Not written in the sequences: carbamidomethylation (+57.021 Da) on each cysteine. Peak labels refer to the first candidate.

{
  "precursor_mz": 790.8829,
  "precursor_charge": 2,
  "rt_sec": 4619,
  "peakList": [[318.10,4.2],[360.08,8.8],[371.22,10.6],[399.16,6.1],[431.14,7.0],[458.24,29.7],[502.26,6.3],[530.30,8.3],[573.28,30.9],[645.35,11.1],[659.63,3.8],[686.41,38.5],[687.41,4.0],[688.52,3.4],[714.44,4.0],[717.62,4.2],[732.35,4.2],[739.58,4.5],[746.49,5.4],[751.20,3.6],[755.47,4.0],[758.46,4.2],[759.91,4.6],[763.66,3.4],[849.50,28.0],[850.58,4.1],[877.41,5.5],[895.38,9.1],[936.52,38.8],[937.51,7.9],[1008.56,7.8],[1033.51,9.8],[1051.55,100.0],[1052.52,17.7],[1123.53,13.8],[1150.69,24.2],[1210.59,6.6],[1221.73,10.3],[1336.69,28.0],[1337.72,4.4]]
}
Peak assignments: [(1051.55, "y9"), (936.52, "y8"), (686.41, "y6"), (573.28, "y5"), (458.24, "y4"), (849.50, "y7"), (1336.69, "y12"), (1150.69, "y10"), (1052.52, "y9 isotope"), (1123.53, "b10"), (645.35, "b6"), (371.22, "y3"), (1221.73, "y11"), (1033.51, "y9-H2O"), (895.38, "b8"), (360.08, "b3"), (530.30, "b5"), (937.51, "y8 isotope"), (1008.56, "b9"), (431.14, "b4"), (1210.59, "b11"), (502.26, "a5"), (877.41, "b8-H2O"), (1337.72, "y12 isotope"), (732.35, "b7"), (850.58, "y7 isotope"), (714.44, "b7-H2O"), (687.41, "y6 isotope")]
Interpretation: LMDAVDSYIDSPVR (prob. 0.99)
Molecular formula: C68H109N17O24S; Calculated monoisotopic mass: 1579.7552 Da; Error: -2.5 ppm; Matched intensity: 90%; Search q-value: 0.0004; Taxon: Mesomycoplasma hyopneumoniae; Order not shown by the fragments: L1-M2, P12-R14

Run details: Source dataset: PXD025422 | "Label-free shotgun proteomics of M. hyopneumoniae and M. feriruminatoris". Organisms in this study: Mesomycoplasma hyopneumoniae 232 and Mycoplasma feriruminatoris. Experimental condition: strain: 232; material: cells; medium: Hayflick medium without glucose with 0.5% sodium pyruvate; time: 48 h growth. Proteolytic enzyme: trypsin. MS instrument: LTQ Orbitrap Velos | fragmentation: CID. Fragment m/z values are accurate only to about 0.5.